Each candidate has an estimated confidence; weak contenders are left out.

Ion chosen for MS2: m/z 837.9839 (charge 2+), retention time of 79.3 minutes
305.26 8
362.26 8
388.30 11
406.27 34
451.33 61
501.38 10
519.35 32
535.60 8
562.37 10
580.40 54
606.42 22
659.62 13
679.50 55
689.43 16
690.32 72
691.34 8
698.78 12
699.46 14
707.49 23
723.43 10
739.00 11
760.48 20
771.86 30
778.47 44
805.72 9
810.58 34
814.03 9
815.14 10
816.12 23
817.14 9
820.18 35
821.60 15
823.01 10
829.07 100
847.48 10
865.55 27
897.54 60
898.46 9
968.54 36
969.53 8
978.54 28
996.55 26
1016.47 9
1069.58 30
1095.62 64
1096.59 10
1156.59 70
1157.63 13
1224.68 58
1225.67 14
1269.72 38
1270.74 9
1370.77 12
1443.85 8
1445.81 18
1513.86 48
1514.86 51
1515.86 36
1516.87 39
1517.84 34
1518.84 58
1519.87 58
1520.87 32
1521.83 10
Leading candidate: [TMTpro]-TISTASMVEK[TMTpro]
Match confidence: 0.99
Could also be: nothing close
Chemical formula: C60[13C]14H129N13[15N]4O23S
Precursor error: +0.8 ppm
Explained intensity: 59%
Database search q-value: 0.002
Neutral mass: 1673.953 Da
Termini: one end was not made by the enzyme
Fragment assignments:
- 406.27: b1+
- 451.33: y1+
- 501.38: b2-H2O+
- 519.35: b2+
- 535.60: y7++
- 562.37: y2-H2O+
- 580.40: y2+
- 606.42: b3+
- 679.50: y3+
- 689.43: b4-H2O+
- 707.49: b4+
- 760.48: b5-H2O+
- 778.47: b5+
- 810.58: y4+
- 829.07: precursor-H2O++
- 847.48: b6-H2O+
- 865.55: b6+
- 897.54: y5+
- 898.46: y5+ iso1
- 968.54: y6+
- 969.53: y6+ iso1
- 978.54: b7-H2O+
- 996.55: b7+
- 1069.58: y7+
- 1095.62: b8+
- 1096.59: b8+ iso1
- 1156.59: y8+
- 1157.63: y8+ iso1
- 1224.68: b9+
- 1225.67: b9+ iso1
- 1269.72: y9+
- 1270.74: y9+ iso1

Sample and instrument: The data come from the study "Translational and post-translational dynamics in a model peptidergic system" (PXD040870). Sample: Rattus norvegicus. The sample: strain: Sprague Dawley; material: supraoptic nucleus (neuronal cell bodies); group: treatments mixed within TMT plex: control and 48 h water deprivation; fraction: 12. The enzyme used for digestion was trypsin. Note that the data were acquired on Orbitrap Fusion Lumos with CID fragmentation. Fragment masses are of low resolution, good to about 0.5 m/z.